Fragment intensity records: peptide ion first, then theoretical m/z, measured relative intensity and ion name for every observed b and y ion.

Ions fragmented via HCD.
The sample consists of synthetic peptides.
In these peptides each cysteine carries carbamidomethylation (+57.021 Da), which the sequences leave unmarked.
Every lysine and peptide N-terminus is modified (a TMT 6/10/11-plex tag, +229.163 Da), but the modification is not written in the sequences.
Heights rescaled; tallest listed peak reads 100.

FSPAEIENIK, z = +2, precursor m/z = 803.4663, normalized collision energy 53
  376.276 [43] <y1>
  377.239 [100] <b1>
  464.271 [65] <b2>
  489.360 [15] <y2>
  561.323 [4] <b3>
  603.403 [8] <y3>
  632.361 [23] <b4>
  732.445 [4] <y4>
  761.403 [30] <b5>
  874.487 [3] <b6>

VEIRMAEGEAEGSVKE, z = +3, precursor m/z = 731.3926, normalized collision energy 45
  148.060 [8] <y1>
  253.163 [13] <y2(2+)>
  329.239 [58] <b1>
  364.237 [20] <b4(2+)>
  429.757 [3] <b5(2+)>
  458.281 [100] <b2>
  465.276 [3] <b6(2+)>
  505.318 [61] <y2>
  529.797 [15] <b7(2+)>
  558.308 [5] <b8(2+)>
  571.365 [31] <b3>
  622.829 [33] <b9(2+)>
  658.348 [10] <b10(2+)>
  691.419 [12] <y4>
  722.869 [17] <b11(2+)>
  727.466 [5] <b4>
  748.440 [38] <y5>
  751.380 [14] <b12(2+)>
  794.896 [11] <b13(2+)>
  867.948 [5] <y14(2+)>
  877.483 [8] <y6>
  948.520 [8] <y7>
  1058.587 [6] <b7>
  1115.608 [4] <b8>
  1134.584 [5] <y9>
  1244.651 [7] <b9>

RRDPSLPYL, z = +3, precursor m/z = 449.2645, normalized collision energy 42
  132.102 [51] <y1>
  271.690 [30] <b2(2+)>
  295.165 [9] <y2>
  329.203 [100] <b3(2+)>
  377.730 [14] <b4(2+)>
  386.271 [22] <b1>
  392.218 [4] <y3>
  421.246 [76] <b5(2+)>
  477.788 [34] <b6(2+)>
  505.302 [1] <y4>
  526.314 [9] <b7(2+)>
  542.372 [5] <b2>
  657.399 [5] <b3>
  754.452 [1] <b4>
  841.484 [3] <b5>

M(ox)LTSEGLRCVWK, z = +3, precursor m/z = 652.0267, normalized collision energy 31
  376.276 [40] <y1>
  562.355 [60] <y2>
  574.334 [100] <y7(2+)>
  682.371 [40] <y9(2+)>
  732.895 [20] <y10(2+)>
  789.437 [40] <y11(2+)>
  807.412 [20] <b5>
  821.454 [40] <y4>

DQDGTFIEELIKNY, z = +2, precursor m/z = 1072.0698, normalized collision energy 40
  345.197 [69] <b1>
  473.256 [22] <b2>
  588.283 [100] <b3>
  645.304 [8] <b4>
  653.382 [31] <y3>
  746.352 [12] <b5>
  766.466 [11] <y4>
  879.550 [8] <y5>
  893.420 [17] <b6>
  924.511 [4] <b12(2+)>
  981.533 [3] <b13(2+)>
  1006.504 [9] <b7>
  1008.593 [5] <y6>
  1135.547 [8] <b8>
  1137.635 [6] <y7>
  1250.719 [2] <y8>
  1264.589 [14] <b9>
  1377.674 [6] <b10>
  1397.788 [2] <y9>
  1490.758 [3] <b11>
  1555.857 [6] <y11>
  1670.884 [1] <y12>

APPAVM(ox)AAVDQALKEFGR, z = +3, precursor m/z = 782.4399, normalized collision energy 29
  175.119 [9] <y1>
  232.140 [3] <y2>
  301.207 [100] <b1>
  379.209 [20] <y3>
  398.260 [6] <b2>
  433.258 [3] <y5(2+)>
  508.251 [6] <y4>
  525.319 [3] <y7(2+)>
  566.350 [11] <b4>
  589.348 [89] <y8(2+)>
  646.862 [9] <y9(2+)>
  665.418 [17] <b5>
  696.396 [6] <y10(2+)>
  731.914 [9] <y11(2+)>
  767.433 [14] <y12(2+)>
  812.454 [3] <b6>
  840.951 [3] <y13(2+)>
  865.509 [6] <y5>
  883.491 [3] <b7>
  919.534 [6] <b14(2+)>
  974.530 [6] <y16(2+)>
  978.593 [6] <y6>
  984.055 [9] <b15(2+)>
  1023.056 [80] <y17(2+)>
  1049.630 [9] <y7>
  1053.596 [3] <b9>
  1086.100 [3] <b17(2+)>
  1168.623 [17] <b10>
  1177.689 [9] <y8>
  1292.716 [14] <y9>
  1391.784 [6] <y10>
  1462.822 [6] <y11>
  1533.859 [3] <y12>

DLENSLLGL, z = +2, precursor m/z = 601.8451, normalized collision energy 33
  132.102 [13] <y1>
  189.123 [23] <y2>
  302.207 [14] <y3>
  458.281 [7] <b2>
  587.324 [22] <b3>
  701.367 [25] <b4>
  788.399 [100] <b5>
  901.483 [84] <b6>
  1014.567 [10] <b7>
  1071.588 [5] <b8>

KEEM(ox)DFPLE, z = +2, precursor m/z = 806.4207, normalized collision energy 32
  148.060 [1] <y1>
  261.145 [8] <y2>
  358.197 [36] <y3>
  496.778 [2] <b4(2+)>
  505.266 [9] <y4>
  554.291 [100] <b5(2+)>
  587.428 [4] <b1>
  627.826 [62] <b6(2+)>
  676.352 [23] <b7(2+)>
  716.471 [3] <b2>
  732.894 [24] <b8(2+)>
  845.513 [5] <b3>
  992.549 [1] <b4>
  1107.576 [23] <b5>
  1254.644 [20] <b6>

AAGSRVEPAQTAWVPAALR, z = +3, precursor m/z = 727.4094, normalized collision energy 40
  175.119 [100] <y1>
  264.169 [5] <y5(2+)>
  288.203 [11] <y2>
  301.207 [16] <b1>
  313.703 [2] <y6(2+)>
  336.703 [23] <b5(2+)>
  359.240 [6] <y3>
  372.244 [14] <b2>
  429.266 [8] <b3>
  442.261 [2] <y8(2+)>
  450.759 [33] <b7(2+)>
  499.285 [3] <b8(2+)>
  527.330 [71] <y5>
  534.804 [11] <b9(2+)>
  598.833 [25] <b10(2+)>
  626.398 [92] <y6>
  640.859 [8] <y12(2+)>
  649.357 [38] <b11(2+)>
  672.399 [3] <b5>
  684.875 [90] <b12(2+)>
  777.915 [44] <b13(2+)>
  812.478 [79] <y7>
  827.449 [25] <b14(2+)>
  876.481 [3] <y16(2+)>
  883.515 [66] <y8>
  900.510 [9] <b7>
  911.494 [5] <b16(2+)>
  984.562 [28] <y9>
  997.563 [3] <b8>
  1003.555 [10] <b18(2+)>
  1068.600 [6] <b9>
  1112.621 [16] <y10>
  1183.658 [11] <y11>
  1196.658 [5] <b10>
  1280.711 [60] <y12>
  1297.706 [7] <b11>
  1368.743 [9] <b12>
  1409.754 [8] <y13>
  1508.822 [6] <y14>

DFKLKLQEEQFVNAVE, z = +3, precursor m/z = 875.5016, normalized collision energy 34
  148.060 [24] <y1>
  247.129 [29] <y2>
  345.197 [20] <b1>
  425.265 [2] <b3(2+)>
  481.807 [4] <b4(2+)>
  492.266 [2] <b2>
  660.436 [18] <b5(2+)>
  716.978 [13] <b6(2+)>
  781.008 [20] <b7(2+)>
  845.529 [24] <b8(2+)>
  849.523 [2] <b3>
  910.050 [53] <b9(2+)>
  962.608 [4] <b4>
  974.080 [100] <b10(2+)>
  1047.614 [67] <b11(2+)>
  1067.120 [2] <y14(2+)>
  1097.148 [22] <b12(2+)>
  1140.654 [2] <y15(2+)>
  1154.169 [33] <b13(2+)>
  1189.688 [18] <b14(2+)>

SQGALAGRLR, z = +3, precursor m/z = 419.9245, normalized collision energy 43
  175.119 [55] <y1>
  251.166 [4] <y4(2+)>
  286.685 [8] <y5(2+)>
  288.203 [16] <y2>
  317.202 [21] <b1>
  343.227 [7] <y6(2+)>
  378.746 [4] <y7(2+)>
  407.256 [9] <y8(2+)>
  444.304 [1] <y3>
  445.261 [28] <b2>
  471.286 [10] <y9(2+)>
  485.785 [6] <b8(2+)>
  501.326 [6] <y4>
  502.282 [100] <b3>
  572.363 [13] <y5>
  573.319 [52] <b4>
  685.447 [5] <y6>
  686.403 [7] <b5>
  756.484 [2] <y7>
  757.441 [2] <b6>
  813.505 [5] <y8>

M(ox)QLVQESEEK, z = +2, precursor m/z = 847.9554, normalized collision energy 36
  376.276 [76] <y1>
  377.206 [26] <b1>
  618.348 [31] <b3>
  634.361 [30] <y3>
  717.417 [24] <b4>
  721.393 [89] <y4>
  845.475 [10] <b5>
  850.436 [67] <y5>
  974.518 [8] <b6>
  978.494 [100] <y6>
  1061.550 [5] <b7>
  1077.562 [71] <y7>
  1190.647 [41] <y8>
  1318.705 [37] <y9>

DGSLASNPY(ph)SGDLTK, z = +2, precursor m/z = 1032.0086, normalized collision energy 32
  345.197 [100] <b1>
  376.276 [63] <y1>
  402.219 [12] <b2>
  477.323 [35] <y2>
  489.251 [32] <b3>
  590.407 [96] <y3>
  595.289 [5] <y8(2+)>
  602.335 [47] <b4>
  673.372 [58] <b5>
  705.434 [9] <y4>
  760.404 [39] <b6>
  762.456 [17] <y5>
  849.488 [19] <y6>
  874.447 [100] <b7>
  971.500 [3] <b8>
  1189.570 [73] <y8>
  1214.529 [4] <b9>
  1301.561 [3] <b10>
  1303.613 [12] <y9>
  1358.583 [2] <b11>
  1390.645 [18] <y10>
  1461.682 [11] <y11>
  1473.610 [20] <b12>
  1574.766 [3] <y12>
  1586.694 [4] <b13>
  1661.798 [3] <y13>
  1687.741 [2] <b14>
  1718.820 [13] <y14>

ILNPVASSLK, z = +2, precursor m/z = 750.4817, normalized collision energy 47
  343.254 [100] <b1>
  376.276 [37] <y1>
  456.338 [34] <b2>
  489.360 [10] <y2>
  570.381 [32] <b3>
  576.392 [8] <y3>
  663.424 [10] <y4>
  667.434 [5] <b4>
  734.461 [10] <y5>
  766.502 [3] <b5>
  833.529 [2] <y6>
  837.540 [2] <b6>
  930.582 [6] <y7>